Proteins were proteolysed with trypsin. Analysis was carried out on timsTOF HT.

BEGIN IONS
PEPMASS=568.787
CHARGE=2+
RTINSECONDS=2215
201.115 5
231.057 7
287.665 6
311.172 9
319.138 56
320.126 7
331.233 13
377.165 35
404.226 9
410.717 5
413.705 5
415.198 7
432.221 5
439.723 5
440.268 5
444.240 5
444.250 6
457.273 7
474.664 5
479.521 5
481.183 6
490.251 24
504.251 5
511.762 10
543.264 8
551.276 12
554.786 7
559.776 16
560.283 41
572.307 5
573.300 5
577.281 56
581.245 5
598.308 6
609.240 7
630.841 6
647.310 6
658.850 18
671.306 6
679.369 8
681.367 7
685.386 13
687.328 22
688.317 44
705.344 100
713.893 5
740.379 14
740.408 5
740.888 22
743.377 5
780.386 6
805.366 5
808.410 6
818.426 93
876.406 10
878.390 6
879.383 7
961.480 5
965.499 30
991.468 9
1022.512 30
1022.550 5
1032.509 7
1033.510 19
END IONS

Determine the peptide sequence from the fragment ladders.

For precursor m/z 568.787 and charge 2+: neutral mass 1135.559 Da.

y ladder from the C-terminus, baseline water + proton = 19.018:
y? 377.165: +358.147 = a gap, left open
y? 490.251: +113.086 = L/I
y? 577.281: +87.030 = S
y? 705.344: +128.063 = Q
y? 818.426: +113.082 = L/I
y? 965.499: +147.073 = F
y? 1022.512: +57.013 = G
From the end of the y ladder to the whole peptide (MH+): 114.05 = N

b ladder (N-terminus first), start = proton (1.007):
b? 319.138: +318.131 = a gap, left open
b? 432.221: +113.083 = L/I
b? 560.283: +128.062 = Q
b? 647.310: +87.027 = S

These steps get as far as NGFLQSL<358.147>, leaving the gaps open. L = Leu or Ile.

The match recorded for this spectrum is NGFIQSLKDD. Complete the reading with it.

- KDD: calculated 358.149, observed 358.147
Whole peptide: calculated 1135.551 Da, measured 1135.559.

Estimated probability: 99%
What each peak is: 231.057 y2-H2O, 319.138 b3, 377.165 y3, 404.226 a4, 415.198 b4-NH3, 432.221 b4, 457.273 int QSLK, 490.251 y4, 511.762 y9++, 543.264 b5-NH3, 559.776 precursor-H2O++, 560.283 b5, 577.281 y5, 647.310 b6, 687.328 y6-H2O, 688.317 y6-NH3, 705.344 y6, 743.377 b7-NH3, 818.426 y7, 965.499 y8, 1022.512 y9